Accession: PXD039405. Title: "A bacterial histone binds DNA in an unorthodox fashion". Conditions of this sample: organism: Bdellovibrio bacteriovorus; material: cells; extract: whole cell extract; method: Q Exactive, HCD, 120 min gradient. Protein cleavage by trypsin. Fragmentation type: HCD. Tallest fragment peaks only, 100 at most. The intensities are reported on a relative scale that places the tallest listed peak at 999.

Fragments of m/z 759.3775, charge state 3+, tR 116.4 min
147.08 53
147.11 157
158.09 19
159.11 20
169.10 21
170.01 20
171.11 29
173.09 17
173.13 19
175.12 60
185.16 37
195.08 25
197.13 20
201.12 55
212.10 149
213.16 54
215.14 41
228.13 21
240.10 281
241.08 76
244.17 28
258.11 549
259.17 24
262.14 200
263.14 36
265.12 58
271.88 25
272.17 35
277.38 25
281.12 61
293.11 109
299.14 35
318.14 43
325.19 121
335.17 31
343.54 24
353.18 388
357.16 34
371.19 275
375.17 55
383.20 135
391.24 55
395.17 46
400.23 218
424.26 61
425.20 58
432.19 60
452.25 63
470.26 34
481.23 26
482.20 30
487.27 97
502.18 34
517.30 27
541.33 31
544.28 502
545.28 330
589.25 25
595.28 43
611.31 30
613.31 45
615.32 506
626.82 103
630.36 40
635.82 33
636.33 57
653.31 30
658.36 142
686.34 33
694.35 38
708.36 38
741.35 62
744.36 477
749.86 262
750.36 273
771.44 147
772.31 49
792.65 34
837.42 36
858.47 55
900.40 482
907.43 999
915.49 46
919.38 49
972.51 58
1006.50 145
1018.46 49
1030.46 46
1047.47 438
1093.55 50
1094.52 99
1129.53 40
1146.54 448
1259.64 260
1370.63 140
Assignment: NPYGIILSGGPNSVYEAGSPQR (0.90)
Modified residues: none | Theoretical neutral mass: 2275.1233 Da | Precursor mass error: -5.5 ppm | Backbone bonds with an ion: 17 of 21 | Protein: GMP synthase [glutamine-hydrolyzing] (guaA, Q6MLD2) | Protein positions: 44-65
Assignments:
175.12: y1
400.23: y3
487.27: y4
544.28: y5
615.32: y6
744.36: y7
907.43: y8
1006.50: y9
212.10: b2
375.17: b3
432.19: b4
545.28: b5
658.36: b6
771.44: b7
858.47: b8
915.49: b9
972.51: b10
158.09: y1-NH3
383.20: y3-NH3
595.28: y11-H2O²⁺
195.08: b2-NH3
357.16: b3-H2O
630.36: a6
240.10: int(EAG-H2O)
258.11: int(EAG)
281.12: int(PNS-H2O)
299.14: int(PNS)
318.14: int(PYG)